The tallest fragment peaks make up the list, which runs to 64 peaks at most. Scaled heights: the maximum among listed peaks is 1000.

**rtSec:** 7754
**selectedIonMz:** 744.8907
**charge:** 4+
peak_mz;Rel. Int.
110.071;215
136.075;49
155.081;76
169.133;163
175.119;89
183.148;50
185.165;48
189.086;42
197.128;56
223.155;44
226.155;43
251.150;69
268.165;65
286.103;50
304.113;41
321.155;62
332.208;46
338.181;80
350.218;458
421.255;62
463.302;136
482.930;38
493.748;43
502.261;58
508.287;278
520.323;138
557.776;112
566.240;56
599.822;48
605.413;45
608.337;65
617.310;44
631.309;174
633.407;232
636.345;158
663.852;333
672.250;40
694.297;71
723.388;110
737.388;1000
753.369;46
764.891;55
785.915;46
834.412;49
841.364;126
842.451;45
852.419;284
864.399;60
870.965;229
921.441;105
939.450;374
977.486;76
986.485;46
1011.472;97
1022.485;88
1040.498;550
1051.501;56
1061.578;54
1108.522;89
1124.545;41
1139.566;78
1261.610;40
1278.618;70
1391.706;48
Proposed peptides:
  LVHLGLPAMEHQFPLGPVTSDTQGLYR (prob. 99%)
Formula: C135H210N36O38S
Mass error: +0.3 ppm
Explained intensity: 79%
Bonds covered: 19 of 26
Protein: Ig-like domain-containing protein (A1BG, A0ABI8APP3)
Location: 69-95
Protein's organism: Felis catus
Precursor neutral mass: 2975.534 Da
Order taken from the database: L1-H3, P7-E10, F13-P14, G24-L25
Explained peaks: 175.119 is y1; 338.181 is y2; 508.287 is y4; 636.345 is y5; 737.388 is y6; 852.419 is y7; 939.450 is y8; 1040.498 is y9; 1139.566 is y10; 350.218 is b3; 463.302 is b4; 520.323 is b5; 633.407 is b6; 1061.578 is b10; 599.822 is b11²⁺; 663.852 is b12²⁺; 785.915 is b14²⁺; 842.451 is b15²⁺; 870.965 is b16²⁺; 321.155 is y2-NH3; 834.412 is y7-H2O; 921.441 is y8-H2O; 1022.485 is y9-H2O; 332.208 is b3-H2O; 185.165 is a2; 605.413 is a6; 155.081 is int GP; 169.133 is int PV-CO; 189.086 is int TS; 197.128 is int PV; 223.155 is int HL-CO; 251.150 is int HL; 268.165 is int GLP; 286.103 is int TSD-H2O; 304.113 is int TSD; 421.255 is int HLGL; 566.240 is int PAMEH; 694.297 is int PAMEHQ; 110.071 is immonium H; 136.075 is immonium Y

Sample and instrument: The sample was prepared from Felis catus. The sample: material: kidney medulla. The protein sample was treated with trypsin for digestion. Instrument | Orbitrap Fusion Lumos.